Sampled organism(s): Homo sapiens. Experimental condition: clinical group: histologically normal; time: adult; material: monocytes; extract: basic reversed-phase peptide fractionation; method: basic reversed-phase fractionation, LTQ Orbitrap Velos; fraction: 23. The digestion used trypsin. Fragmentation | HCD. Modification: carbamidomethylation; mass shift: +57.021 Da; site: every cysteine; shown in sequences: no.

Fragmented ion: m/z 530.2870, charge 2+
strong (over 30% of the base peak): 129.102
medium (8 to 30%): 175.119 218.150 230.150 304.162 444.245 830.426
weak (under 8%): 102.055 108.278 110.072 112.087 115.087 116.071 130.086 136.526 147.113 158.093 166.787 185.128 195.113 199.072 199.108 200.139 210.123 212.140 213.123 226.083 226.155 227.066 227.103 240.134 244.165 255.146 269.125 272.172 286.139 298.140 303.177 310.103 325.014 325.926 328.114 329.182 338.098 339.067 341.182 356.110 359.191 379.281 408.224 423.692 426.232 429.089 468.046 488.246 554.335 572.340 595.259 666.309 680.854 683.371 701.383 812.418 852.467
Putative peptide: TKEEKPEAK
Confidence in the match: very strong
Modifications: none
Chemical formula: C45H78N12O17
Theoretical neutral mass: 1058.5608 Da
Precursor error: -1.3 ppm
Intensity explained: 64%
Peak labels: 129.102 [y1-H2O], 444.245 [y4], 218.150 [y2], 830.426 [y7], 230.150 [b2], 147.113 [y1], 298.140 [int. PEA], 102.055 [imm E], 701.383 [y6], 572.340 [y5], 130.086 [y1-NH3], 812.418 [y7-H2O], 359.191 [b3], 329.182 [y3-H2O], 212.140 [b2-H2O], 426.232 [y4-H2O], 213.123 [b2-NH3], 200.139 [y2-H2O], 341.182 [b3-H2O], 554.335 [y5-H2O], 683.371 [y6-H2O]